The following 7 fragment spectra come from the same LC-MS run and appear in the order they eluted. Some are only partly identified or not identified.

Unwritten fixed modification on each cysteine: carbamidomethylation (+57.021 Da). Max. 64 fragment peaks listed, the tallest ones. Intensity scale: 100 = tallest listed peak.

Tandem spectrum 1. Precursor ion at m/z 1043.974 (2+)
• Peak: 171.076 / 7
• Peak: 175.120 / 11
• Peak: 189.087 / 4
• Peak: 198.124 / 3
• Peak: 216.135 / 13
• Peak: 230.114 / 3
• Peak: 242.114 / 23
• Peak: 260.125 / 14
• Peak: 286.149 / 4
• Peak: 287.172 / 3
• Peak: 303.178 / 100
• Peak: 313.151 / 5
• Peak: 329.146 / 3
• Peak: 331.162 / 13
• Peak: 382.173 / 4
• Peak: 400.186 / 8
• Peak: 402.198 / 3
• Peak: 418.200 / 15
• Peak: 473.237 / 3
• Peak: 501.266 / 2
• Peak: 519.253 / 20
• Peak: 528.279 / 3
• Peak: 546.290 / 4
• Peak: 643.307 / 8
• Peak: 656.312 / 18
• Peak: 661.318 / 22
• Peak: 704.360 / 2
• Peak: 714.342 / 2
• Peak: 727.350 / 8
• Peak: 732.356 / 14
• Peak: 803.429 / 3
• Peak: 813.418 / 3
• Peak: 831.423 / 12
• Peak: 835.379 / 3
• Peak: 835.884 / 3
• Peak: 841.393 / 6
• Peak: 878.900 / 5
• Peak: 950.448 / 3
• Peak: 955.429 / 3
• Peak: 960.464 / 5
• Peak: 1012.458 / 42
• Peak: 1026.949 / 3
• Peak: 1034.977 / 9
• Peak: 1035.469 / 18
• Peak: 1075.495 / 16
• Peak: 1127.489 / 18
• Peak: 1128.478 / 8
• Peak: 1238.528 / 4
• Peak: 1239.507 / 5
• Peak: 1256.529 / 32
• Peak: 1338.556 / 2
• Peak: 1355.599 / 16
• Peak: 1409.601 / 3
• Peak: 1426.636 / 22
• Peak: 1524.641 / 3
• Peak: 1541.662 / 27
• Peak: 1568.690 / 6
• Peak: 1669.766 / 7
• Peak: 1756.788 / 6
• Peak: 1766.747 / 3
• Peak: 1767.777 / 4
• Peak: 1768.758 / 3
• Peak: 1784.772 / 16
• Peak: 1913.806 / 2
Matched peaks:
| m/z | ion |
|---|---|
| 303.178 | y2 |
| 1012.458 | y9 |
| 1256.529 | y11 |
| 1541.662 | y14 |
| 242.114 | b3-H2O |
| 1426.636 | y13 |
| 661.318 | b7 |
| 519.253 | y4 |
| 656.312 | y5 |
| 1035.469 | parent-NH3^2 |
| 1127.489 | y10 |
| 1355.599 | y12 |
| 1784.772 | b18 |
| 1075.495 | b11 |
| 260.125 | b3 |
| 732.356 | b8 |
| 331.162 | b4 |
| 216.135 | int SK |
| 831.423 | b9 |
| 175.120 | y1 |
| 1034.977 | parent-H2O^2 |
| 643.307 | b7-H2O |
| 727.350 | y6 |
| 400.186 | b5-H2O |
| 171.076 | b2-H2O |
| 1756.788 | y16 |
| 1568.690 | b16 |
| 841.393 | y7 |
| 878.900 | y16^2 |
| 313.151 | b4-H2O |
| 1239.507 | y11-NH3 |
| 960.464 | b10 |
| 189.087 | b2 |
| 546.290 | b6 |
| 1238.528 | y11-H2O |
| 286.149 | y2-NH3 |
| 1524.641 | y14-NH3 |
| 287.172 | int ASK |
| 835.884 | b17^2 M+1 |
| 402.198 | int ASKD |
| 528.279 | b6-H2O |
| 803.429 | a9 |
| 955.429 | y8 |
| 1409.601 | y13-NH3 |
| 835.379 | b17^2 |
| 230.114 | int AAS |
| 198.124 | int SK-H2O |
| 813.418 | b9-H2O |
| 1766.747 | b18-H2O |
| 714.342 | b8-H2O |
| 704.360 | a8 |
Sequence: STAASKDAVEDGNNAHTDQR
Match probability: 99%
Modifications: none
Intensity explained: 91%
Source protein: Uncharacterized protein (LtaPh_0305800, A0A640K7D3)
Position in protein: 256-275
Taxon: Leishmania tarentolae

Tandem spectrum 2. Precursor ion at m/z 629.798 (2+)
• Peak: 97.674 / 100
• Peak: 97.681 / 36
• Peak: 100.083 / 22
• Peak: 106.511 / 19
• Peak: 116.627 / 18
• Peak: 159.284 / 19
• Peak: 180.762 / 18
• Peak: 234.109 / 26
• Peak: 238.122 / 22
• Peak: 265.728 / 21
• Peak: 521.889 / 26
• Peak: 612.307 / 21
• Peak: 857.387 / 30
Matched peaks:
| m/z | ion |
|---|---|
| 857.387 | b8 |
| 234.109 | y2 |
Sequence: CRPVAADSPASQ
Match probability: 60%
Runners-up: other (confidence 40%)

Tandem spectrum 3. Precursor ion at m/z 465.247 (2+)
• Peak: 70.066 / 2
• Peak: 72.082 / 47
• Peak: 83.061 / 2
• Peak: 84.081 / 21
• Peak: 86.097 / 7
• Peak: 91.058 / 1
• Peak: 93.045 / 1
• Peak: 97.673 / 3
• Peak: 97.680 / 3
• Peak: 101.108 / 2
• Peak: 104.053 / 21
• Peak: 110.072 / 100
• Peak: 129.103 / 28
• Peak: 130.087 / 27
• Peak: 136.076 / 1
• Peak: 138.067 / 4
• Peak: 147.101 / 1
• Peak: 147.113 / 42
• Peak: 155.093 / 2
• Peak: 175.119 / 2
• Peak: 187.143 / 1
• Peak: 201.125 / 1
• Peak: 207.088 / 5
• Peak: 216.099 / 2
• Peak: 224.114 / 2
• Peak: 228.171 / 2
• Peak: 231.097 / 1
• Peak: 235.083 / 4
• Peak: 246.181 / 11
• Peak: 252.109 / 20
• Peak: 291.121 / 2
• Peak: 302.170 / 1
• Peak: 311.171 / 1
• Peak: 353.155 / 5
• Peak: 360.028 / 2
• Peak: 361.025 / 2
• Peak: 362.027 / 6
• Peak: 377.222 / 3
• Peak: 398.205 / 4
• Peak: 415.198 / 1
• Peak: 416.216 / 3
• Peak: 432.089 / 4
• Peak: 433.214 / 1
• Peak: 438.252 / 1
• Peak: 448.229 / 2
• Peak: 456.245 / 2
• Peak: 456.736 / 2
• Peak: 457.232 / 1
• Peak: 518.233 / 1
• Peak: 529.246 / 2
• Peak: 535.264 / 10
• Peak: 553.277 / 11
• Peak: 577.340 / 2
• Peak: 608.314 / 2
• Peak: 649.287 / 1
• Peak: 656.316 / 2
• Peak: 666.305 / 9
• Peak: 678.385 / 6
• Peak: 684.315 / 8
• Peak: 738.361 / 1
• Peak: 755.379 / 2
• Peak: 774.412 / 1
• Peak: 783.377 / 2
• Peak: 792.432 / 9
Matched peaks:
| m/z | ion |
|---|---|
| 110.072 | imm H |
| 72.082 | imm V |
| 147.113 | y1 |
| 129.103 | y1-H2O |
| 130.087 | y1-NH3 |
| 104.053 | imm M |
| 84.081 | imm K-NH3 |
| 252.109 | b2 |
| 246.181 | y2 |
| 553.277 | b5 |
| 535.264 | b5-H2O |
| 792.432 | y7 |
| 666.305 | b6-H2O |
| 684.315 | b6 |
| 86.097 | imm L/I |
| 678.385 | y6 |
| 353.155 | b3 |
| 235.083 | b2-NH3 |
| 377.222 | y3 |
| 416.216 | int NTLS |
| 228.171 | y2-H2O |
| 656.316 | a6 |
| 224.114 | a2 |
| 456.245 | parent-H2O^2 |
| 577.340 | y5 |
| 783.377 | b7 |
| 456.736 | parent-NH3^2 |
| 101.108 | imm K |
| 448.229 | b4-H2O |
| 216.099 | int NT |
| 433.214 | int TLSM |
| 201.125 | int LS |
| 774.412 | y7-H2O |
| 302.170 | int TLS |
Sequence: HNTLSMVK
Match probability: 99%
Modifications: none
Intensity explained: 87%
Source protein: Uncharacterized protein (LtaPh_2209500, A0A640KGX4)
Position in protein: 1095-1102
Taxon: Leishmania tarentolae

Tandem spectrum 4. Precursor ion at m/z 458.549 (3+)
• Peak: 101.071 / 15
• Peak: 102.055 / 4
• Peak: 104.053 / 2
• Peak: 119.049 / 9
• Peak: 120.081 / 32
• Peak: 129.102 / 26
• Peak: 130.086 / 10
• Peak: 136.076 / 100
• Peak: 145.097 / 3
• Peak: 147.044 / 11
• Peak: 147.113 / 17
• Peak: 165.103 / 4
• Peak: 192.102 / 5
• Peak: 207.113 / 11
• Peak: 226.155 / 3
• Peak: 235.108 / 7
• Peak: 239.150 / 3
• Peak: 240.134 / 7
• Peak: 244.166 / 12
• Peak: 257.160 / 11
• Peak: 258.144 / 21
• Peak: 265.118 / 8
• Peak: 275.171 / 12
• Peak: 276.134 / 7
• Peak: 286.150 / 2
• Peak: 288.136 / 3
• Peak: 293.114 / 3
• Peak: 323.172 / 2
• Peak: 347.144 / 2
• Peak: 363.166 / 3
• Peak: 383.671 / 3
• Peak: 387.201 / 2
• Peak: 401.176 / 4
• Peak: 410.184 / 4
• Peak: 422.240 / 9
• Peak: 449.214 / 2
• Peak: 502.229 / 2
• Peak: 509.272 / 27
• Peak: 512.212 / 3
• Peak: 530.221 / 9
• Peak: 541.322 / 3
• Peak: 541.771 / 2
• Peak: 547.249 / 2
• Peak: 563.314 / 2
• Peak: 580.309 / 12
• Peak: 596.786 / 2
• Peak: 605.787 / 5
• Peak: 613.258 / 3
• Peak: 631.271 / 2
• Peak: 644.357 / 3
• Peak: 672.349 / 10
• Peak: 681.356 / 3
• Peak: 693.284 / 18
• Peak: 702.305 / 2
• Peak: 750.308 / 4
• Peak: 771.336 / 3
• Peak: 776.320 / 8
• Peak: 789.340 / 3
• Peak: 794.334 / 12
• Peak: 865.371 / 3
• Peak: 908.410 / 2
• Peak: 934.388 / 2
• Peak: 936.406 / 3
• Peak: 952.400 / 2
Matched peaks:
| m/z | ion |
|---|---|
| 136.076 | imm Y |
| 120.081 | imm F |
| 509.272 | y4 |
| 129.102 | y1-H2O |
| 258.144 | y2-NH3 |
| 693.284 | b5 |
| 147.113 | y1 |
| 101.071 | imm Q |
| 275.171 | y2 |
| 580.309 | y5 |
| 794.334 | b6 |
| 257.160 | y2-H2O |
| 207.113 | int SF-CO |
| 130.086 | y1-NH3 |
| 422.240 | y3 |
| 530.221 | int ERED |
| 265.118 | a2 |
| 776.320 | b6-H2O |
| 276.134 | int FQ |
| 235.108 | int SF |
| 605.787 | y10^2 |
| 401.176 | int RED |
| 102.055 | imm E |
| 293.114 | b2 |
| 363.166 | int SFQ |
| 681.356 | y6 |
| 865.371 | b7 |
| 934.388 | b8-H2O |
| 449.214 | b3 |
| 596.786 | y10-H2O^2 |
| 286.150 | int ER |
| 952.400 | b8 |
| 502.229 | int REDT |
| 347.144 | b5^2 |
Sequence: YEREDTASFQK
Match probability: 99%
Modifications: none
Intensity explained: 77%
Source protein: Mitochondrial RNA binding complex 1 subunit (LtaPh_3327400, A0A640KWS6)
Position in protein: 609-619
Taxon: Leishmania tarentolae

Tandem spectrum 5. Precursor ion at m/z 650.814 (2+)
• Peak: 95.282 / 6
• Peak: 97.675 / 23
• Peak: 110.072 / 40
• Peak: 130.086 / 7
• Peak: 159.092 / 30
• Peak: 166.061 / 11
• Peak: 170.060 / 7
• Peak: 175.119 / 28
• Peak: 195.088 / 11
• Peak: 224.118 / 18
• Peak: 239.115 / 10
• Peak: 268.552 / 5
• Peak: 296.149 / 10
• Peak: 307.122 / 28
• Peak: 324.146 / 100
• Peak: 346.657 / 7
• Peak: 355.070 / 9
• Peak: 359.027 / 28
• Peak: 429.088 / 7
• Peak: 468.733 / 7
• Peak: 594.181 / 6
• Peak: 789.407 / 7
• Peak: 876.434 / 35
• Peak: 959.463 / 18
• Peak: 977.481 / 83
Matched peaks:
| m/z | ion |
|---|---|
| 324.146 | b2 |
| 977.481 | y8 |
| 110.072 | imm H |
| 876.434 | y7 |
| 159.092 | imm W |
| 175.119 | y1 |
| 959.463 | y8-H2O |
| 296.149 | a2 |
| 239.115 | int HT |
| 789.407 | y6 |
Sequence: WHTSYVNTHR
Match probability: 90%
Modifications: none
Intensity explained: 67%

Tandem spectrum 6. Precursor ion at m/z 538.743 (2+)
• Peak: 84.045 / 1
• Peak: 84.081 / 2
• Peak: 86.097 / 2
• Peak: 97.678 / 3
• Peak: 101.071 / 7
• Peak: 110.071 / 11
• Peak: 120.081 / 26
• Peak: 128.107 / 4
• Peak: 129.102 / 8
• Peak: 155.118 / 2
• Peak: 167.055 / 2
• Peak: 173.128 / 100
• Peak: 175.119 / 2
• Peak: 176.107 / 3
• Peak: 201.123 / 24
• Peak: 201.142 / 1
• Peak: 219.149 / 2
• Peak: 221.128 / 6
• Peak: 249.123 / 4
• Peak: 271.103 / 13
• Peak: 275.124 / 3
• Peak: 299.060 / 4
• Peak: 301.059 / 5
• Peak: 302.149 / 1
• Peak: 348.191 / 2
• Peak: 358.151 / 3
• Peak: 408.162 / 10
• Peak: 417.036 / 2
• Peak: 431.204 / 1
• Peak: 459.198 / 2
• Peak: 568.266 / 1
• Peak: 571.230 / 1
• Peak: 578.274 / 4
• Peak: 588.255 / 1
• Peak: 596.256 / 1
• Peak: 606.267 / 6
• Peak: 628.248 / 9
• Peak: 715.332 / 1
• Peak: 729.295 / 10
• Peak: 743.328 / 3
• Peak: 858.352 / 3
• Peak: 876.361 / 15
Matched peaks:
| m/z | ion |
|---|---|
| 173.128 | a2 |
| 120.081 | imm F |
| 201.123 | b2 |
| 876.361 | y7 |
| 271.103 | y2 |
| 110.071 | imm H |
| 408.162 | y3 |
| 729.295 | y6 |
| 628.248 | y5 |
| 221.128 | int FT-CO |
| 249.123 | int FT |
| 858.352 | y7-H2O |
| 275.124 | int HH |
| 358.151 | int GYH |
| 459.198 | int TGYH |
| 348.191 | b3 |
| 571.230 | y4 |
Sequence: TVFTGYHHD
Match probability: 99%
Modifications: none
Intensity explained: 77%
Source protein: Uncharacterized protein (LtaPh_2830000, A0A640KL84)
Position in protein: 161-169
Taxon: Leishmania tarentolae

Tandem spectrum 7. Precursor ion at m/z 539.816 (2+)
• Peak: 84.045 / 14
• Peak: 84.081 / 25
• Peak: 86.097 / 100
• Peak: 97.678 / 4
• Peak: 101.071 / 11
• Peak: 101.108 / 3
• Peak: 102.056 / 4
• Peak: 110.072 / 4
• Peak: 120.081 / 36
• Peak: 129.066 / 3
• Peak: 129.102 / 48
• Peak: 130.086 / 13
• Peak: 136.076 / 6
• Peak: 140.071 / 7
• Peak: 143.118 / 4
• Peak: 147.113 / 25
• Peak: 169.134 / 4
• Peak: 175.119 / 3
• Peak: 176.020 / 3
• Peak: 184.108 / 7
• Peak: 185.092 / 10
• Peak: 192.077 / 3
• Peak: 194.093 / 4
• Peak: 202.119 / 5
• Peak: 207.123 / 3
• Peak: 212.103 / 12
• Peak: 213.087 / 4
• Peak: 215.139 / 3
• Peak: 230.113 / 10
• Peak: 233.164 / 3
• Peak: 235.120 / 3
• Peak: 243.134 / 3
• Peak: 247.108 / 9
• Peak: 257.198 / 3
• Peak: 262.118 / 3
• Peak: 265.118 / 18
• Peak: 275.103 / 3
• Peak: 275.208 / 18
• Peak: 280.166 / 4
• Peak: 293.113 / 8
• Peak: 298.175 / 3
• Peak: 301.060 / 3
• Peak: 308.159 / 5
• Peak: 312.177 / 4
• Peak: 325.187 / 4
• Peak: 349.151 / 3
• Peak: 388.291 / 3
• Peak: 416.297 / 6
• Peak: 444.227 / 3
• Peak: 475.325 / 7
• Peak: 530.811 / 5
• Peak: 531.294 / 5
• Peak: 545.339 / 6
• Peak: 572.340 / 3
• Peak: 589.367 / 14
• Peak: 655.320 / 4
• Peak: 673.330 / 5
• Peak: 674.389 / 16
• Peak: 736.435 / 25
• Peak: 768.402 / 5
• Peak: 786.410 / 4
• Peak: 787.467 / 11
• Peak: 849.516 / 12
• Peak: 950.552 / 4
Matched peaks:
| m/z | ion |
|---|---|
| 86.097 | imm L/I |
| 129.102 | y1-H2O |
| 120.081 | imm F |
| 84.081 | imm K-NH3 |
| 147.113 | y1 |
| 736.435 | y6 |
| 275.208 | y2 |
| 84.045 | imm Q-NH3 |
| 589.367 | y5 |
| 130.086 | y1-NH3 |
| 849.516 | y7 |
| 212.103 | b2-H2O |
| 101.071 | a1 |
| 230.113 | b2 |
| 475.325 | y4 |
| 673.330 | b6-H2O |
| 202.119 | a2 |
| 530.811 | parent-H2O^2 |
| 213.087 | b2-NH3 |
| 325.187 | b3-H2O |
| 786.410 | b7-H2O |
| 257.198 | y2-H2O |
| 572.340 | y5-NH3 |
| 101.108 | imm K |
| 262.118 | int FN |
| 349.151 | int FNS |
| 215.139 | int TI |
| 388.291 | y3 |
Sequence: QTIFNSIKK
Match probability: 99%
Modifications: none
Intensity explained: 68%
Source protein: Pyruvate dehydrogenase E1 component subunit beta (LtaPh_2518000, A0A640KP99)
Position in protein: 269-277
Taxon: Leishmania tarentolae

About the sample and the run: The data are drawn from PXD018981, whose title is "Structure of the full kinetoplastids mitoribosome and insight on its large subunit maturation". Organisms in this study: Leishmania tarentolae and Trypanosoma cruzi cruzi. Proteins precipitated in cold ammonium acetate/methanol, digested with trypsin, analysed by nanoLC-MS/MS on a Q Exactive Plus with EASY-nanoLC 1000, label-free. The protease here was trypsin. Fragmented by HCD.